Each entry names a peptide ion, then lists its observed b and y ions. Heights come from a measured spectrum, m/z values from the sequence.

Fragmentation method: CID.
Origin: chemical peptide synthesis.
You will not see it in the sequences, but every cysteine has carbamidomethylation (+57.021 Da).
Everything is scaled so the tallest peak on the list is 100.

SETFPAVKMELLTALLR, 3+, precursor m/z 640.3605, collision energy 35
<peaks>
217.082 8 <b2>
287.190 1 <y5²⁺>
288.203 7 <y2>
318.130 7 <b3>
343.732 2 <y6²⁺>
401.287 21 <y3>
465.198 6 <b4>
472.324 28 <y4>
530.315 2 <y9²⁺>
560.771 5 <b10²⁺>
562.251 13 <b5>
573.372 49 <y5>
594.363 6 <y10²⁺>
617.313 23 <b11²⁺>
673.855 28 <b12²⁺>
679.415 4 <y12²⁺>
686.456 16 <y6>
724.379 21 <b13²⁺>
727.942 100 <y13²⁺>
732.356 8 <b7>
759.897 14 <b14²⁺>
799.540 7 <y7>
801.476 25 <y14²⁺>
816.439 15 <b15²⁺>
852.000 87 <y15²⁺>
860.451 3 <b8>
872.981 8 <b16²⁺>
928.583 1 <y8>
991.492 1 <b9>
1120.534 2 <b10>
1233.618 3 <b11>
</peaks>

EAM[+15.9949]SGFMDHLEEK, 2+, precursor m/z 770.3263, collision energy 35
<peaks>
276.155 27 <y2>
405.198 18 <y3>
518.282 27 <y4>
596.769 18 <y10²⁺>
639.244 18 <b6>
655.341 73 <y5>
670.286 100 <y11²⁺>
697.274 9 <b12²⁺>
705.805 45 <y12²⁺>
885.312 18 <b8>
901.408 91 <y7>
1022.371 18 <b9>
1048.477 45 <y8>
1105.498 55 <y9>
1135.455 27 <b10>
1192.530 73 <y10>
1264.497 64 <b11>
1393.540 27 <b12>
</peaks>

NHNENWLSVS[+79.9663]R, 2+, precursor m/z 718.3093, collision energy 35
<peaks>
252.109 9 <b2>
342.117 2 <y2>
366.152 2 <b3>
495.195 4 <b4>
528.218 8 <y4>
592.758 1 <y9²⁺>
609.238 4 <b5>
641.302 6 <y5>
661.288 100 <y10²⁺>
795.317 5 <b6>
827.381 3 <y6>
908.401 11 <b7>
941.424 3 <y7>
995.433 2 <b8>
1070.467 2 <y8>
1094.501 2 <b9>
1184.510 8 <y9>
</peaks>

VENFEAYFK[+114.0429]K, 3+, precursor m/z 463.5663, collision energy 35
<peaks>
147.113 2 <y1>
229.118 21 <b2>
268.663 12 <y3²⁺>
343.161 7 <b3>
350.195 55 <y4²⁺>
385.713 23 <y5²⁺>
389.251 28 <y2>
450.235 2 <y6²⁺>
490.230 12 <b4>
523.769 12 <y7²⁺>
536.319 100 <y3>
580.790 66 <y8²⁺>
619.272 31 <b5>
621.793 2 <b9²⁺>
645.312 31 <y9²⁺>
690.309 47 <b6>
699.382 37 <y4>
770.420 19 <y5>
853.373 8 <b7>
899.462 5 <y6>
</peaks>